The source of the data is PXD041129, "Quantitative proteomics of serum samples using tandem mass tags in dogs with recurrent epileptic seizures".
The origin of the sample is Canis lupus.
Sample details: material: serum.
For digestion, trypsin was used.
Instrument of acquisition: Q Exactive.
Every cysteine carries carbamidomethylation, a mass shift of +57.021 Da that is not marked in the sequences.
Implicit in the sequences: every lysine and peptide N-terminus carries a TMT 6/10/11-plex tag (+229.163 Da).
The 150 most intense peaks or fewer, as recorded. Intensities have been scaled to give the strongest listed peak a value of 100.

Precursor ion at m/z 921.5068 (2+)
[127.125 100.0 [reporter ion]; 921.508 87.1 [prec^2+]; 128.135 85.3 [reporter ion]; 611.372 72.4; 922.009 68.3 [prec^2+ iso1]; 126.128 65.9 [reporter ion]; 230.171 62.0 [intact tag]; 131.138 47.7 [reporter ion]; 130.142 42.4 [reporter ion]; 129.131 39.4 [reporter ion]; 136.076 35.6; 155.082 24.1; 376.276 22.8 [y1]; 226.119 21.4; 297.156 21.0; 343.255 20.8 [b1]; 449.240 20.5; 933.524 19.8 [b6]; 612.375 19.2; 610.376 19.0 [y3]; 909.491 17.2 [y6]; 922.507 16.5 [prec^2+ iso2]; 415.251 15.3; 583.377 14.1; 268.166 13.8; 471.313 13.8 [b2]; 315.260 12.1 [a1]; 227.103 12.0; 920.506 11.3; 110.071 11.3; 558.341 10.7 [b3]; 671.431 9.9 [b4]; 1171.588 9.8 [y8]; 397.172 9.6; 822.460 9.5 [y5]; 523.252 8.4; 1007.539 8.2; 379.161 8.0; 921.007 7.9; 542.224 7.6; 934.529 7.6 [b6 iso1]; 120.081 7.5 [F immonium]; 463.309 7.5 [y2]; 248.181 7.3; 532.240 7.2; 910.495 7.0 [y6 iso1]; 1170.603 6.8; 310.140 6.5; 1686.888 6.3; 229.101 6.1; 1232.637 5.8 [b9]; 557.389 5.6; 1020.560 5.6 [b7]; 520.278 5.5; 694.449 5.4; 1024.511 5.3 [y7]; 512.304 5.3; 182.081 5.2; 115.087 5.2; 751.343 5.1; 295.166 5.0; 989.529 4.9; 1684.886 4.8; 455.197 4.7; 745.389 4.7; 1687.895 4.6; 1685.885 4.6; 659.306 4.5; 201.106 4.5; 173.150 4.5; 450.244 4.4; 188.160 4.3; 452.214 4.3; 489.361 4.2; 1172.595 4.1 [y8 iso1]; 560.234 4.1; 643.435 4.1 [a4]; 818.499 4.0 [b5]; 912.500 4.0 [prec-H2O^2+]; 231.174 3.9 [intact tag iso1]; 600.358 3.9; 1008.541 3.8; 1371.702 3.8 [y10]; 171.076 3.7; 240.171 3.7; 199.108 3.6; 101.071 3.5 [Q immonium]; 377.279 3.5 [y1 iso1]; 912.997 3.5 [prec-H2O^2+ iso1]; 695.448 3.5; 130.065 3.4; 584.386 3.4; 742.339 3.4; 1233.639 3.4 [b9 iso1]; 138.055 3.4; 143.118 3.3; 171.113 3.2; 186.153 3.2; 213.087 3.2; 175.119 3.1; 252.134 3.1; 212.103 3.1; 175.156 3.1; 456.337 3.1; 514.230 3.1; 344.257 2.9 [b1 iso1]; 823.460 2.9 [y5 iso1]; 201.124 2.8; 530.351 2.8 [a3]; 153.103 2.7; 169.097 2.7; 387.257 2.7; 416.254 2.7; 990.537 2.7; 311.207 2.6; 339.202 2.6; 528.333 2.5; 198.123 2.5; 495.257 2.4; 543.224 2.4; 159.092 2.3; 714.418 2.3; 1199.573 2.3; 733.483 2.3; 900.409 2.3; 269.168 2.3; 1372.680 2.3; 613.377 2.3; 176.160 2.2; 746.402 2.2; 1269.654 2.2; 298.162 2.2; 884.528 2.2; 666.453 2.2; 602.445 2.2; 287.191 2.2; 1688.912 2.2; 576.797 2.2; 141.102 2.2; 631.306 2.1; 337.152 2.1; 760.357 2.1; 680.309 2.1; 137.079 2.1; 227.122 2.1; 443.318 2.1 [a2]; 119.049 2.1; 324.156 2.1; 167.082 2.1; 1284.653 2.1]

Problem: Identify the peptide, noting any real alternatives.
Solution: LQSLFDSPDFSK (0.99)

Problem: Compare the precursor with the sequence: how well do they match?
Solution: Calculation gives m/z 921.5061, hence an error of +0.8 ppm.

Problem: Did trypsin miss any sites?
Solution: Missed sites: 0.